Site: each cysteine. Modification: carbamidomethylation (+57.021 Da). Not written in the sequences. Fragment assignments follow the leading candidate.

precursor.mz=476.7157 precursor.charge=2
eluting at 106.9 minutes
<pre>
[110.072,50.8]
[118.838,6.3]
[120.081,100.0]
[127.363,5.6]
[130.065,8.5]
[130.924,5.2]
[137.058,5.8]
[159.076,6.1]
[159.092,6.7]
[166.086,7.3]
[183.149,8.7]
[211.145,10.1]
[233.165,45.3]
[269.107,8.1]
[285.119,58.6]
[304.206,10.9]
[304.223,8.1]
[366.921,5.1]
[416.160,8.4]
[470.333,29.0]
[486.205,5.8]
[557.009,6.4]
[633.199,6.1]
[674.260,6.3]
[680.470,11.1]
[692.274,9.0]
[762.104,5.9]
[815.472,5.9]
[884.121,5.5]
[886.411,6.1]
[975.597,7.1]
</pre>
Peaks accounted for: Imm-H 110.072, Imm-F 120.081, a2 233.165, internal-MH 269.107, y2 285.119, y3 416.160, y5-H2O 674.260, y5 692.274
Potential peptides:
- LFEFMHE (90%)
Theoretical neutral mass: 951.4160 Da
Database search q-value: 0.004
Protein match: Exportin-1 (XPO1, O14980)
Residues: 569-575
Observed mass: 951.417 Da
Residues whose order the peaks leave open: L1-F2, E3-F4, H6-E7

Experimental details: organism=Homo sapiens. Proteins were cut into peptides with trypsin. Data were collected with HCD fragmentation on Q Exactive HF.